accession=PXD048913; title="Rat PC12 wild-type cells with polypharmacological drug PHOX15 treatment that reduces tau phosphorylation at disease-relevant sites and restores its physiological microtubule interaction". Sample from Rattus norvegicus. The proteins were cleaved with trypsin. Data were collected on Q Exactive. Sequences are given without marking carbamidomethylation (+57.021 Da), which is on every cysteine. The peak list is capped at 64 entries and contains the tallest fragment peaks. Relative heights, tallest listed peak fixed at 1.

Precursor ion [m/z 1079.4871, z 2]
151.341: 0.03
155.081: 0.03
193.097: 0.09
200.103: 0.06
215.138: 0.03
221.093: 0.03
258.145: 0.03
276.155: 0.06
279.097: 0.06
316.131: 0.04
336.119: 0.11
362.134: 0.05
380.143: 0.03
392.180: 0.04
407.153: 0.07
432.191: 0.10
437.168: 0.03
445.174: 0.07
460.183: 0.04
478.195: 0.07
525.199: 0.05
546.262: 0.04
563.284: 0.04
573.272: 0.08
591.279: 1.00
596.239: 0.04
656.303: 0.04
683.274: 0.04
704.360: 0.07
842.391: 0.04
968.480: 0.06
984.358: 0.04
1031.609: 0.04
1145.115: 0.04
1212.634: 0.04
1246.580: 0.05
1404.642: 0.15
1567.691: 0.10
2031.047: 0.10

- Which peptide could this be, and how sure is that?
  AAGYDLYSAYDYTIPSMEK - 99%

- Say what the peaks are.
  internal GY-CO 193.097; b3 200.103; internal TI 215.138; internal GY 221.093; y2-H2O 258.145; y2 276.155; internal YD 279.097; internal PSM 316.131; internal GYD 336.119; internal YDL 392.180; internal SAYD 437.168; internal PSME 445.174; b5-H2O 460.183; b5 478.195; a6 563.284; b6-H2O 573.272; b6 591.279; y6 704.360; y8 968.480; y10 1246.580; y12 1404.642; b14 1567.691

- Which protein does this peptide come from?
  Deoxyuridine 5'-triphosphate nucleotidohydrolase (Dut, P70583), residues 86 to 104.

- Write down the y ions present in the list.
  y2, y6, y8, y10 and y12.

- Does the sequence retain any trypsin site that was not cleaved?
  Zero missed sites.